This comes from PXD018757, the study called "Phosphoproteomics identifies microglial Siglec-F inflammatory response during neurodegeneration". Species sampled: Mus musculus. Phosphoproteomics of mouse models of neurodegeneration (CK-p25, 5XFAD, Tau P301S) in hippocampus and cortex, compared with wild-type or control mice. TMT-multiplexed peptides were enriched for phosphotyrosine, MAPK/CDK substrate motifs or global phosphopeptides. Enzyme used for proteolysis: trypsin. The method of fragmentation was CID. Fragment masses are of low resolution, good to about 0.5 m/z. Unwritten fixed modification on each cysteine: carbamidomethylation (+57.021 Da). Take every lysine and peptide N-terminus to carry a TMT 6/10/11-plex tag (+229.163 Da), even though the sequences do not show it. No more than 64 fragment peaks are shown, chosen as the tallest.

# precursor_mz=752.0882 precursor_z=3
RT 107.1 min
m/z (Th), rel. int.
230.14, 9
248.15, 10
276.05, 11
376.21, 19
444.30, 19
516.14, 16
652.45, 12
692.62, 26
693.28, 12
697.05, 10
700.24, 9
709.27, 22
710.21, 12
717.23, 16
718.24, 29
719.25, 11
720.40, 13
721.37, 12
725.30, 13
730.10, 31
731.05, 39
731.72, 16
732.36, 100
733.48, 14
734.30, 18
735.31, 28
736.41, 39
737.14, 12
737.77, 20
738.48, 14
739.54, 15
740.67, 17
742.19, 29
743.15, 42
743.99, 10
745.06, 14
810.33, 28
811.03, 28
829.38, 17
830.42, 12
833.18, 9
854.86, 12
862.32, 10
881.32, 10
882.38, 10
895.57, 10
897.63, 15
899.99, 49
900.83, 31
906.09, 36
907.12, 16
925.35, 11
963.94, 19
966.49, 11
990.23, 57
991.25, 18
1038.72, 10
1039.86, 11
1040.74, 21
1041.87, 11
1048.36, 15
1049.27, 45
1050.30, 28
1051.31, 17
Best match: VDFSLAGALNAGFKETR
Reliability: 0.98
Modifications: only the fixed ones | Calculated mass: 2253.2523 Da | Precursor error: -4.2 ppm | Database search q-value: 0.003
Peaks accounted for:
276.05  y2
444.30  b2
697.05  y11++
732.36  y12++
862.32  b6
906.09  y15++
966.49  y6
990.23  b15++
1040.74  b16++